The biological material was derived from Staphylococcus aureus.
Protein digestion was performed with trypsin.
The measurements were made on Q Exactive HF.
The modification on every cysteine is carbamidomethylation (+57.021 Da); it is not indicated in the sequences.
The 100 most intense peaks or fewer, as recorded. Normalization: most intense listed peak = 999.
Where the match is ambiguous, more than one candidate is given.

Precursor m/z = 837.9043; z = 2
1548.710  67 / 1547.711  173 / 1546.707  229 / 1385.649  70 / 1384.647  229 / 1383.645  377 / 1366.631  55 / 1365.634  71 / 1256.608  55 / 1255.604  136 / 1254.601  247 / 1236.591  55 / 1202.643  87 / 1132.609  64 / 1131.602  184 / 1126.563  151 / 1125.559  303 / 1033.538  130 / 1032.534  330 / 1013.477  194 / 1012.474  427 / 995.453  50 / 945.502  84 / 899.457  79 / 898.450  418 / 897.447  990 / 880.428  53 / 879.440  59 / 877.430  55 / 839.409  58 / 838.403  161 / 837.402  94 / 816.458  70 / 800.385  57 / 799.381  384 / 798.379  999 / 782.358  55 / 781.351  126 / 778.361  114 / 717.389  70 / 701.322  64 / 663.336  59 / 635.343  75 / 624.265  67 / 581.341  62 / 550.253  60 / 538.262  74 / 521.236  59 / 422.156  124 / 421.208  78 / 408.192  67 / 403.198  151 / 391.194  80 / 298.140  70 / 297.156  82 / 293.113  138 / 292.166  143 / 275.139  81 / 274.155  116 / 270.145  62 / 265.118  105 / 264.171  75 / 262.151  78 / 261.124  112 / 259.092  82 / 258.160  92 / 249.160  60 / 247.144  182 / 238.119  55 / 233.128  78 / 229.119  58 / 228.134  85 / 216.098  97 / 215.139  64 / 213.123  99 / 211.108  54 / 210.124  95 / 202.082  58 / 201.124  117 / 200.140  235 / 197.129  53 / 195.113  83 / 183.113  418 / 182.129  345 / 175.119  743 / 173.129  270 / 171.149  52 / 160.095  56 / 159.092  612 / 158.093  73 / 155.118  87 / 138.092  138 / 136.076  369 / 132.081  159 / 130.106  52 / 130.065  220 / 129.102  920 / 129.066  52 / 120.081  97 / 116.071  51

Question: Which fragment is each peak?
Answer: y1 at 175.119; y3 at 391.194; y4 at 538.262; y5 at 701.322; y6 at 798.379; y7 at 897.447; y8 at 1012.474; y9 at 1125.559; y10 at 1254.601; y11 at 1383.645; y12 at 1546.707; b2 at 292.166; b3 at 421.208; b4 at 550.253; b5 at 663.336; b6 at 778.361; b7 at 877.430; y1-NH3 at 158.093; y4-NH3 at 521.236; y6-NH3 at 781.351; y7-H2O at 879.440; y7-NH3 at 880.428; y8-NH3 at 995.453; y10-H2O at 1236.591; y11-H2O at 1365.634; b2-H2O at 274.155; b2-NH3 at 275.139; b3-H2O at 403.198; a2 at 264.171; a5 at 635.343; internal VP at 197.129; internal LD-CO at 201.124; internal LD at 229.119; internal PY-CO at 233.128; internal EE at 259.092; internal PY at 261.124; internal YE-CO at 265.118; internal YE at 293.113; internal PYF at 408.192; internal YEE at 422.156; internal PYFTD at 624.265; imm. F at 120.081; imm. Y at 136.076; y6-NH3 M+1 at 782.358; y6 M+1 at 799.381; y6 M+2 at 800.385; y7 M+1 at 898.450; y7 M+2 at 899.457; y8 M+1 at 1013.477; y9 M+1 at 1126.563; y10 M+1 at 1255.604; y10 M+2 at 1256.608; y11-H2O M+1 at 1366.631; y11 M+1 at 1384.647; y11 M+2 at 1385.649; y12 M+1 at 1547.711; y12 M+2 at 1548.710

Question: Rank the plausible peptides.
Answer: KYEELDVPYFTDR (almost certain)

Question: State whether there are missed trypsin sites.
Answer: Cleavage was missed after K1, for a total of 1.

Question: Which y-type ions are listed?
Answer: y1, y3, y4, y5, y6, y7, y8, y9, y10, y11 and y12.

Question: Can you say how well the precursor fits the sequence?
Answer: We calculate m/z 837.9041, so the error is +0.2 ppm.

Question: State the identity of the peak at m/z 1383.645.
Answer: The peak at m/z 1383.645 belongs to y11, i.e. the last 11 residues (EELDVPYFTDR), charge 1+.